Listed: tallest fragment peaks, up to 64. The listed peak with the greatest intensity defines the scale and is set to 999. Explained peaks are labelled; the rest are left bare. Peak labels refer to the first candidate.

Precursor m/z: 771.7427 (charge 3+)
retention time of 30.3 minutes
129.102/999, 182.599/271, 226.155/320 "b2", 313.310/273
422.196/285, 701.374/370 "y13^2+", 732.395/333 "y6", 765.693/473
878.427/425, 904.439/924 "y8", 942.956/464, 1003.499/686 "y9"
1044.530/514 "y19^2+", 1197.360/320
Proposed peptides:
#1 PKMDILDVKGNVVGDVELSER, 90%
Formula: C99H169N27O34S
Calculated monoisotopic mass: 2312.2046 Da
Matched intensity: 47%
Protein: Large ribosomal subunit protein uL4 (rplD, A0A4P9C855)
Residues: 2-22
Measured neutral mass: 2312.206 Da
Order taken from the database: P1-K2, M3-V8, K9-V12, G14-D15, V16-R21

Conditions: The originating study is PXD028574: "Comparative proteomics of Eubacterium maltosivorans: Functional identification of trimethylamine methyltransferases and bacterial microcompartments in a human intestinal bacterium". Species: Eubacterium maltosivorans. The digesting enzyme was trypsin. Mass spectrometer Orbitrap Exploris 480, fragmentation HCD.